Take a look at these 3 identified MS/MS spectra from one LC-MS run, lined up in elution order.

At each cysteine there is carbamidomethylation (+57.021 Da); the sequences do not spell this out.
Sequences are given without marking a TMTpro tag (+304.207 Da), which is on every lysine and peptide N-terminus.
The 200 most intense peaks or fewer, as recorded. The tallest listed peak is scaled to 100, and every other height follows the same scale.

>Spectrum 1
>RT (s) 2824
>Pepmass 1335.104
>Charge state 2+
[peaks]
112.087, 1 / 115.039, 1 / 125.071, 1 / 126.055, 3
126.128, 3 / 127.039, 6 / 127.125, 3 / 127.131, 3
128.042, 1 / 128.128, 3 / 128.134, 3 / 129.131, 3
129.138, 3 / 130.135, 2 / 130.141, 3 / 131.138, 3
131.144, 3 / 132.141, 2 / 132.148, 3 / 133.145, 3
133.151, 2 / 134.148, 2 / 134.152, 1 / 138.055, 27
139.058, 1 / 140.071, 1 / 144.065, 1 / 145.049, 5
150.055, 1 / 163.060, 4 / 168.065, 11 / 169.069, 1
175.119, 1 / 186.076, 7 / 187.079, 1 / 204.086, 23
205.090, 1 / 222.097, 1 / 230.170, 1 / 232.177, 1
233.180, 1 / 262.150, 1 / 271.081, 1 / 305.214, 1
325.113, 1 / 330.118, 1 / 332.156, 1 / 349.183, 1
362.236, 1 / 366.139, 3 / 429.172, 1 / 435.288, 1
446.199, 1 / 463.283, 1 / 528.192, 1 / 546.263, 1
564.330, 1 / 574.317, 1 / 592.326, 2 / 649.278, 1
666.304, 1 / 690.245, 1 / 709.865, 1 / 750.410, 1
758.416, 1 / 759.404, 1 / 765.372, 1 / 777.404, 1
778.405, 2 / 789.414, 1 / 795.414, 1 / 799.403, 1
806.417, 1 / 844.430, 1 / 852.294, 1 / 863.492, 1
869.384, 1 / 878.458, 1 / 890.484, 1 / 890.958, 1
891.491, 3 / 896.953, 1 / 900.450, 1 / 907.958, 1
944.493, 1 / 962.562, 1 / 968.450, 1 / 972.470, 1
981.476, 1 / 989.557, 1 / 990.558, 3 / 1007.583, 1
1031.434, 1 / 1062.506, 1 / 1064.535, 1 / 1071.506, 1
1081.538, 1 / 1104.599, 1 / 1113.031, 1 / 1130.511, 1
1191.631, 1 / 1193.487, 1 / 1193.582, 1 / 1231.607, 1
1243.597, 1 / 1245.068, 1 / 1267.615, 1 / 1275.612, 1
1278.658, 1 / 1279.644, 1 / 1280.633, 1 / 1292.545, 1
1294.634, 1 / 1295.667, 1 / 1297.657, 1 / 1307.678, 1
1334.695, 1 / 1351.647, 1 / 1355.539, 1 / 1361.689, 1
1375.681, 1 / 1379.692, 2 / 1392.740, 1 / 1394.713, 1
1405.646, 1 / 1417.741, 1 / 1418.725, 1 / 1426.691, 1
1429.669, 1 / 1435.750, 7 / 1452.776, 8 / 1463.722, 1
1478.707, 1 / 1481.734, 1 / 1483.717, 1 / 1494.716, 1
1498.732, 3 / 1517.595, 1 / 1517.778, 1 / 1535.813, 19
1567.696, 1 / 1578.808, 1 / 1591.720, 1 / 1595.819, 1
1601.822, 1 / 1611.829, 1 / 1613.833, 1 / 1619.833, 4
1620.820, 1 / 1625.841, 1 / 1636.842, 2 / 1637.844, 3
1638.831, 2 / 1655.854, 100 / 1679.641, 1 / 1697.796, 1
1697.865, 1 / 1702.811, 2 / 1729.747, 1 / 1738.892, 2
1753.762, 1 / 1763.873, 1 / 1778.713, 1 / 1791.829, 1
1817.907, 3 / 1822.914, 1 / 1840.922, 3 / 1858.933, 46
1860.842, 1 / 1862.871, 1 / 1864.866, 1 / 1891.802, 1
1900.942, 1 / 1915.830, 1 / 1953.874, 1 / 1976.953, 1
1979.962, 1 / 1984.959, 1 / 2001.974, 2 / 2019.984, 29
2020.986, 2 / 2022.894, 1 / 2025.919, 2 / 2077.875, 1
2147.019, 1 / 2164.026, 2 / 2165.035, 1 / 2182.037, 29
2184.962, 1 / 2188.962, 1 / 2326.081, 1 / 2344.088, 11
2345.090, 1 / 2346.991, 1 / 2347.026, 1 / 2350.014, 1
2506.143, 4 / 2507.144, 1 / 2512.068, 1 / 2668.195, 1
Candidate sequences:
- GTEWLVN(+1216.42)SSR [good, 90%]
Calculated mass: 2668.1922 Da | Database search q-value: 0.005 | Source protein: Contactin-1 (Cntn1, Q63198) | Measured neutral mass: 2668.193 Da | Residues whose order the peaks leave open: G1-E3, N7-S9
Fragment assignments: 175.119 y1 | 592.326 b3 | 778.405 b4 | 891.491 b5 | 990.558 b6 | 750.410 a4 | 863.492 a5 | 962.562 a6 | 138.055 oxonium HexNAc fragment | 144.065 oxonium HexNAc fragment | 168.065 oxonium HexNAc-2H2O | 186.076 oxonium HexNAc-H2O | 204.086 oxonium HexNAc | 366.139 oxonium HexHexNAc | 528.192 oxonium Hex2HexNAc | 1452.776 Y0 | 1655.854 Y1 | 1858.933 Y2 | 112.087 immonium R-NH3 | 305.214 whole tag | 126.128 reporter | 127.125 reporter | 127.131 reporter | 128.128 reporter | 128.134 reporter | 129.131 reporter | 129.138 reporter | 130.135 reporter | 130.141 reporter | 131.138 reporter | 131.144 reporter | 132.141 reporter | 132.148 reporter | 133.145 reporter | 133.151 reporter | 134.148 reporter | 134.152 reporter | 139.058 oxonium HexNAc fragment 13C | 169.069 oxonium HexNAc-2H2O 13C | 187.079 oxonium HexNAc-H2O 13C | 205.090 oxonium HexNAc 13C

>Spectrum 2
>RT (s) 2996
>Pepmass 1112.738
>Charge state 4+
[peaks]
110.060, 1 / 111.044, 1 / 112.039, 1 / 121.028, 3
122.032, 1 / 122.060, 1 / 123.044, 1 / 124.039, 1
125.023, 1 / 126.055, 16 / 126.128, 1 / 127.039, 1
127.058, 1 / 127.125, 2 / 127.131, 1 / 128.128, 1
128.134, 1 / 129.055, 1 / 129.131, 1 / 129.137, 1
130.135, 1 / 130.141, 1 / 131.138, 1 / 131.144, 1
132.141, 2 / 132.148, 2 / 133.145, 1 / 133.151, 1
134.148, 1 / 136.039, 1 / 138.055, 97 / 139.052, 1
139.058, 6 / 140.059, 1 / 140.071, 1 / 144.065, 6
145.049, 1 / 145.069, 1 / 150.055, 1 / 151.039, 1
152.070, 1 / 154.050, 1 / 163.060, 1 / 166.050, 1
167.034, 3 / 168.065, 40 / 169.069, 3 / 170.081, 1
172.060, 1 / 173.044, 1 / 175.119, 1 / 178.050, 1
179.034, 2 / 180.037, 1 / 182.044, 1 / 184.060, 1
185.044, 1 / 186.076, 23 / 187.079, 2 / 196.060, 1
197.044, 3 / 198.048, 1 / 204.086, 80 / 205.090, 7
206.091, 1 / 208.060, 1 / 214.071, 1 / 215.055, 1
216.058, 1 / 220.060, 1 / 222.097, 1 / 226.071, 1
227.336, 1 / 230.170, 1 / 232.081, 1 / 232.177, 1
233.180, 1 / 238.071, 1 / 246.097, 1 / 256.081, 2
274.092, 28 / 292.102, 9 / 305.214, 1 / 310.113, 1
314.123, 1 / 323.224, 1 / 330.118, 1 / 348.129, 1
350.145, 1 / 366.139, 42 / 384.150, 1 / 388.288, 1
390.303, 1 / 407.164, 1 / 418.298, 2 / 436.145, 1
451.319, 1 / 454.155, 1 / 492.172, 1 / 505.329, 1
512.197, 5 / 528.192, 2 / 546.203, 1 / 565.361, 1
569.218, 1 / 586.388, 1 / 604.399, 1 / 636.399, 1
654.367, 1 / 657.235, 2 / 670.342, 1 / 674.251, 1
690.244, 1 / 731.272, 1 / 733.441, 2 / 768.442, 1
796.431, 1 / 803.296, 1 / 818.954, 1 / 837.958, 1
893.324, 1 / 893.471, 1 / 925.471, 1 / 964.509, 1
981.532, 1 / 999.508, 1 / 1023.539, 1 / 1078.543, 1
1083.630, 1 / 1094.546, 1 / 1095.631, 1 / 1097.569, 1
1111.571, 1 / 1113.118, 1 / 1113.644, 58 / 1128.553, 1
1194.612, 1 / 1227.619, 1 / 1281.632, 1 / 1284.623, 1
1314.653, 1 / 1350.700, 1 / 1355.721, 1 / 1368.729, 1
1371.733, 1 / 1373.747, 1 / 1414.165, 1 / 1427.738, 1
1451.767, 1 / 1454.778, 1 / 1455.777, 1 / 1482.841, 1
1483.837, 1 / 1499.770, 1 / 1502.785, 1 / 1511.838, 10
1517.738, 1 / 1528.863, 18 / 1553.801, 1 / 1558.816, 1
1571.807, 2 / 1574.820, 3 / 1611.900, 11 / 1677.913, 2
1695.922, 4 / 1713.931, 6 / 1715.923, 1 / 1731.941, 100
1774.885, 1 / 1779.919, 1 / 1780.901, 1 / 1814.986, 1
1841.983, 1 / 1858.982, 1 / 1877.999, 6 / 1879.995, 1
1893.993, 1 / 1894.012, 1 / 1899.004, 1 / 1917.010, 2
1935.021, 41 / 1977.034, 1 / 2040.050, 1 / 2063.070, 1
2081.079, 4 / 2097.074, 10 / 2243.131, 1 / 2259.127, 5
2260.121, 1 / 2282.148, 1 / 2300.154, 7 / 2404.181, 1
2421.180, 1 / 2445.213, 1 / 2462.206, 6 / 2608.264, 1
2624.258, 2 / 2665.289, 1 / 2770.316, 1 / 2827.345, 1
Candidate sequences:
- LSVECAN(+2919.04)K [good, 90%]
Calculated mass: 4446.8995 Da | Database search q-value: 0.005 | Source protein: Synaptophysin (Syp, P07825) | Measured neutral mass: 4446.923 Da | Residues whose order the peaks leave open: S2-V3, C5-A6
Fragment assignments: 451.319 y1 | 418.298 b1 | 604.399 b3 | 733.441 b4 | 964.509 b6 | 138.055 oxonium HexNAc fragment | 144.065 oxonium HexNAc fragment | 168.065 oxonium HexNAc-2H2O | 186.076 oxonium HexNAc-H2O | 204.086 oxonium HexNAc | 274.092 oxonium NeuAc-H2O | 292.102 oxonium NeuAc | 366.139 oxonium HexHexNAc | 512.197 oxonium HexHexNAcFuc | 528.192 oxonium Hex2HexNAc | 657.235 oxonium HexHexNAcNeuAc | 1528.863 Y0 | 1731.941 Y1 | 1877.999 Y1+Fuc | 1935.021 Y2 | 2081.079 Y2+Fuc | 2097.074 Y3 | 2259.127 Y4 | 2421.180 Y5 | 305.214 whole tag | 126.128 reporter | 127.125 reporter | 127.131 reporter | 128.128 reporter | 128.134 reporter | 129.131 reporter | 129.137 reporter | 130.135 reporter | 130.141 reporter | 131.138 reporter | 131.144 reporter | 132.141 reporter | 132.148 reporter | 133.145 reporter | 133.151 reporter | 134.148 reporter | 139.058 oxonium HexNAc fragment 13C | 145.069 oxonium HexNAc fragment 13C | 169.069 oxonium HexNAc-2H2O 13C | 187.079 oxonium HexNAc-H2O 13C | 205.090 oxonium HexNAc 13C | 206.091 oxonium HexNAc 13C2 | 2260.121 Y4 13C

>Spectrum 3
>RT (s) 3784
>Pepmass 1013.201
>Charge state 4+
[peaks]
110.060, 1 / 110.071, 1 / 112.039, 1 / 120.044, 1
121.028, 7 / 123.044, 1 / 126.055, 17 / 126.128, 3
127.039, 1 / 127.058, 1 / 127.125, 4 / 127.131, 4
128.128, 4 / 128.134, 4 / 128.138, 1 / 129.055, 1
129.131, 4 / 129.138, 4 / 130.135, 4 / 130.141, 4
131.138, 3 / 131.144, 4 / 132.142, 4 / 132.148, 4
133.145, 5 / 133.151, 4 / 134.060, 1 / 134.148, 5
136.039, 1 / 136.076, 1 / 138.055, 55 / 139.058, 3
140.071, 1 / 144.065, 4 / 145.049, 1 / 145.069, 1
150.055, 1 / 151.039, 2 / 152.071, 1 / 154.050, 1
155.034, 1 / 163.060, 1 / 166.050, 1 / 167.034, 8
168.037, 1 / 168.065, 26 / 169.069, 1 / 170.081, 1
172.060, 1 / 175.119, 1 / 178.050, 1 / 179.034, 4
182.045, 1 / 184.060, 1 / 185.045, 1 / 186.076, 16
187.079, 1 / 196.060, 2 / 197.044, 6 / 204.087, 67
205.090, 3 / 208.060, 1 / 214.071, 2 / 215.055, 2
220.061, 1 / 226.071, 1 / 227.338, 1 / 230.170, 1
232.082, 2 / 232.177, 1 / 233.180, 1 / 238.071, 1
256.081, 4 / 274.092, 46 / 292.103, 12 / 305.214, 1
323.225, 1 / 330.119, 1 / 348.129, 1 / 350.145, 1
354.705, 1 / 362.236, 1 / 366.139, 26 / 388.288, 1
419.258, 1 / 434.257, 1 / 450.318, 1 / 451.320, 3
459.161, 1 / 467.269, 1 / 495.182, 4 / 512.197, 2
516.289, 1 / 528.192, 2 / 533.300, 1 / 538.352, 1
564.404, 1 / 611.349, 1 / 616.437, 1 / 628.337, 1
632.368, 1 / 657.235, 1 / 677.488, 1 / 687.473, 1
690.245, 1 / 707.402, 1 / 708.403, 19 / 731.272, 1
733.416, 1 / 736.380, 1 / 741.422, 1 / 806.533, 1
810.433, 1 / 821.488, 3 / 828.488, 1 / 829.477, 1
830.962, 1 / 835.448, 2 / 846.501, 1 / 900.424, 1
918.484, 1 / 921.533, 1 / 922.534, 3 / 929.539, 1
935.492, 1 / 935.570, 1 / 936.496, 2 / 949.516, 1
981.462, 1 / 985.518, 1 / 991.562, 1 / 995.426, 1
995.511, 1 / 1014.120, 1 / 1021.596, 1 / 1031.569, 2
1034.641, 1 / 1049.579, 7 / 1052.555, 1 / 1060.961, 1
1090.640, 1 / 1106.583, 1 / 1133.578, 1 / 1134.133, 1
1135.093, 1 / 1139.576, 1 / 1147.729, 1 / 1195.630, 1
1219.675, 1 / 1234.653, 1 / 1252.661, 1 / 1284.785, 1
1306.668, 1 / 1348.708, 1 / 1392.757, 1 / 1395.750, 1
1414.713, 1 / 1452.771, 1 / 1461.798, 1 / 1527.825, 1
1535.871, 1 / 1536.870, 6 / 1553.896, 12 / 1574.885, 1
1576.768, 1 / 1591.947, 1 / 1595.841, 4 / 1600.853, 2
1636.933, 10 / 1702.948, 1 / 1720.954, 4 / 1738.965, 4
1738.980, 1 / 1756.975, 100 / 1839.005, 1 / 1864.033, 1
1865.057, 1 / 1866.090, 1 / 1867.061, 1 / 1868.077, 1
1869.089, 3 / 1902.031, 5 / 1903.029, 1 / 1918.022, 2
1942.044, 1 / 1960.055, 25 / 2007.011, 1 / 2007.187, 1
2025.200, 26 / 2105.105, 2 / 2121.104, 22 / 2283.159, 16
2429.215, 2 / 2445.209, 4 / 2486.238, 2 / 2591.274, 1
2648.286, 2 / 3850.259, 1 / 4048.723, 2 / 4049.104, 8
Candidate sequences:
- GGNVTLPCK plus an N-glycan near 2496 Da; its composition is open [good, 90%]
Measured neutral mass: 4048.775 Da
Fragment assignments: 451.320 y1 | 708.403 y3 | 354.705 y3(2+) | 821.488 y4 | 922.534 y5 | 846.501 b6 | 138.055 oxonium HexNAc fragment | 144.065 oxonium HexNAc fragment | 168.065 oxonium HexNAc-2H2O | 186.076 oxonium HexNAc-H2O | 204.087 oxonium HexNAc | 274.092 oxonium NeuAc-H2O | 292.103 oxonium NeuAc | 366.139 oxonium HexHexNAc | 528.192 oxonium Hex2HexNAc | 657.235 oxonium HexHexNAcNeuAc | 1553.896 Y0 | 1756.975 Y1 | 1960.055 Y2 | 305.214 whole tag | 126.128 reporter | 127.125 reporter | 127.131 reporter | 128.128 reporter | 128.134 reporter | 128.138 reporter | 129.131 reporter | 129.138 reporter | 130.135 reporter | 130.141 reporter | 131.138 reporter | 131.144 reporter | 132.142 reporter | 132.148 reporter | 133.145 reporter | 133.151 reporter | 134.148 reporter | 139.058 oxonium HexNAc fragment 13C | 145.069 oxonium HexNAc fragment 13C | 169.069 oxonium HexNAc-2H2O 13C | 187.079 oxonium HexNAc-H2O 13C | 205.090 oxonium HexNAc 13C

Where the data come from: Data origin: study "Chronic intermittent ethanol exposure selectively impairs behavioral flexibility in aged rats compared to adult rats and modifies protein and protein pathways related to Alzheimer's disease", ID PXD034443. The analysed material came from Rattus norvegicus. Digestion enzyme: trypsin. MS/MS acquired on Q Exactive HF.